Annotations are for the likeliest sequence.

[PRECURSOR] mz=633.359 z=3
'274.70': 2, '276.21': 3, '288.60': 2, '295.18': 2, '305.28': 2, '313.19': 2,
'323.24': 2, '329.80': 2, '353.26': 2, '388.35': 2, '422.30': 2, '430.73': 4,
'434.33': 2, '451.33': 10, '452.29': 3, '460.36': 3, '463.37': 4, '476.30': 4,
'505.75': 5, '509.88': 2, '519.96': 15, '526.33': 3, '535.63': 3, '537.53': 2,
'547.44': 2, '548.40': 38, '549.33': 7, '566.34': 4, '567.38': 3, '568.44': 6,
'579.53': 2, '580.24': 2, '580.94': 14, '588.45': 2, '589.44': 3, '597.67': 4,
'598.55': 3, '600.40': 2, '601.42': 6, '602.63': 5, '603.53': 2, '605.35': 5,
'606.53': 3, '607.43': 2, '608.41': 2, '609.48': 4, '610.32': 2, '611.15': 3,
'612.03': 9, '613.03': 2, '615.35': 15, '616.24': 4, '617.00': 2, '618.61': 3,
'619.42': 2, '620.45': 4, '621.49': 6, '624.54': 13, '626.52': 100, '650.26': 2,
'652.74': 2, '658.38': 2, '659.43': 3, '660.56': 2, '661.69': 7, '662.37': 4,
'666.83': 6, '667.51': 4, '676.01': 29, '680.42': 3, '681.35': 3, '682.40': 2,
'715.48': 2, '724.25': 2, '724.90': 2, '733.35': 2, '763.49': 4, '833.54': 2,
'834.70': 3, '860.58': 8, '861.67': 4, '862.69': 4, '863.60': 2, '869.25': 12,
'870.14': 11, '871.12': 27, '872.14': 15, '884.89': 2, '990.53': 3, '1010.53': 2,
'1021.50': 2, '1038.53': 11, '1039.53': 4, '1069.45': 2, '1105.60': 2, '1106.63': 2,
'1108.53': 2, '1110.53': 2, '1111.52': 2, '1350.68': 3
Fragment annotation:
y1: 451.33
y2: 548.40
y4: 763.49
y5: 860.58
y5^2+: 430.73
b5^2+: 463.37
b6: 1038.53
b6^2+: 519.96
b7^2+: 568.44
b8^2+: 612.03
b9: 1350.68
b9^2+: 676.01
y3-NH3: 659.43
y1 13C: 452.29
y2 13C: 549.33
y5 13C: 861.67
b6 13C: 1039.53
Plausible peptides: {"[+304.2071]-RDEYGLPSQPK[+304.2071]": "99%"}
Modified residues: a TMTpro tag on the N-terminus and a TMTpro tag on K11
Elemental formula: C72[13C]14H138N18[15N]4O25
Share of listed intensity explained: 28%
Cleavages seen: 6 of 10
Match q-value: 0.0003
From protein: 5'-3' exoribonuclease 1 (XRN1, Q8IZH2)
Location: 1391-1401
Stretches of unproven order: R1-G5

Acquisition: Sample from Homo sapiens. Biotin-labelled proteins captured on streptavidin magnetic beads, eluted by boiling, digested, TMT labelled, peptides fractionated; LC-MS/MS on Q Exactive Orbitrap. Sample details: strain: HEK293; material: streptavidin pulldown of cell lysate; extract: biotinylated proteins (BASU proximity labelling, streptavidin enrichment); mixed conditions: ZIKV sfRNA-BoxB or control RNA motif, Zika virus or mock infection. Digest: trypsin. Data were collected with CID fragmentation on Q Exactive HF. Low-resolution MS/MS; allow 0.5 m/z on fragment masses.